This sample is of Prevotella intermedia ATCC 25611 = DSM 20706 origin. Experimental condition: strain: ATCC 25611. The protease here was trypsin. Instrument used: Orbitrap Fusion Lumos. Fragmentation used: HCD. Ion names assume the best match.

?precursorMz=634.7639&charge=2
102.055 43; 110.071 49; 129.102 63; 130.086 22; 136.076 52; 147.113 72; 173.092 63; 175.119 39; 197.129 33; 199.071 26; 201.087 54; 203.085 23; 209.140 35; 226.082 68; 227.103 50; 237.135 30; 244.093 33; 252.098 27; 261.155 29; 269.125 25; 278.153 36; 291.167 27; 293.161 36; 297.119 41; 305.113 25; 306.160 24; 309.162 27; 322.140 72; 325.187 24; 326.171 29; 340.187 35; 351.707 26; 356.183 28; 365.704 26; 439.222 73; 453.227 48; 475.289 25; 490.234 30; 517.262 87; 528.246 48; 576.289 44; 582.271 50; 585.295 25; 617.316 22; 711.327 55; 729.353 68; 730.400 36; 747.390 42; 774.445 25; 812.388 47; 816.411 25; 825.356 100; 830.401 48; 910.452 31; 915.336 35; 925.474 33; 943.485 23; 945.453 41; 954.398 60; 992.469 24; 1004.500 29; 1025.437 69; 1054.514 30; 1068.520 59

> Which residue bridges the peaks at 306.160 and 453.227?
Subtraction gives 147.067, which matches the residue mass of phenylalanine (F) (147.068).

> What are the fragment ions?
[(175.119, "y1"), (306.160, "y2"), (453.227, "y3"), (582.271, "y4"), (825.356, "y6"), (954.398, "y7"), (1025.437, "y8"), (244.093, "b2"), (226.082, "b2-H2O"), (297.119, "b3-H2O"), (102.055, "a1")]

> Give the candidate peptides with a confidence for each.
ENAENEEFMR
Est. probability: 0.99
Probably co-isolated: HVHVSGLM(ox)M(ox)MASNTDDTEQIRK/4 at m/z 633.80, with y1 147.113, b2 237.135, b6 617.316, b7 730.400, y6 774.445, y8 1004.500